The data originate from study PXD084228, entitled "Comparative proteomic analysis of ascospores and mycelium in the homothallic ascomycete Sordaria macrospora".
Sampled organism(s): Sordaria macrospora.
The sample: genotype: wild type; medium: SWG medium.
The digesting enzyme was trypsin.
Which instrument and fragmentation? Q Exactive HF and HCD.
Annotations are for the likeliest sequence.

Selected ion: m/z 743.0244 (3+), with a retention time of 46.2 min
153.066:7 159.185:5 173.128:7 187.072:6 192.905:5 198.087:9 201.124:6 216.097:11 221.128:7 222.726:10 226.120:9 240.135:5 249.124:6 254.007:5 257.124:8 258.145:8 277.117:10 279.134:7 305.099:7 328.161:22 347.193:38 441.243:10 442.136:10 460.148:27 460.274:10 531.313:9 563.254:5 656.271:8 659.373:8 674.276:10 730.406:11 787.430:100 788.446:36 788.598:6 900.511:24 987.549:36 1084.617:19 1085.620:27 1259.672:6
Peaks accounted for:
ion	m/z
int. SL-CO	173.128
int. EG	187.072
int. SL	201.124
a(2)	216.097
int. TF-CO	221.128
int. TF	249.124
int. GAQ	257.124
y(2)-H2O	258.145
int. FE	277.117
int. GAQA	328.161
y(3)	347.193
b(4)-H2O	460.148
y(4)	460.274
y(5)	531.313
y(6)	659.373
b(6)-H2O	674.276
y(7)	730.406
y(8)	787.430
y(9)	900.511
y(10)	987.549
y(13)	1259.672
Suggested sequence: ENSM[+15.9949]LTFEGSQSLGAQAIAEK
Confidence: probable, 90%
PTMs: oxidation on M4 | Chemical formula: C93H151N25O36S | Mass error: +1.8 ppm | Matched intensity: 66% | Backbone bonds with an ion: 9 of 20 | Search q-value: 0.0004 | Organism: Sordaria macrospora | Precursor neutral mass: 2226.051 Da | Order not shown by the fragments: E1-E8, G9-Q11, A19-K21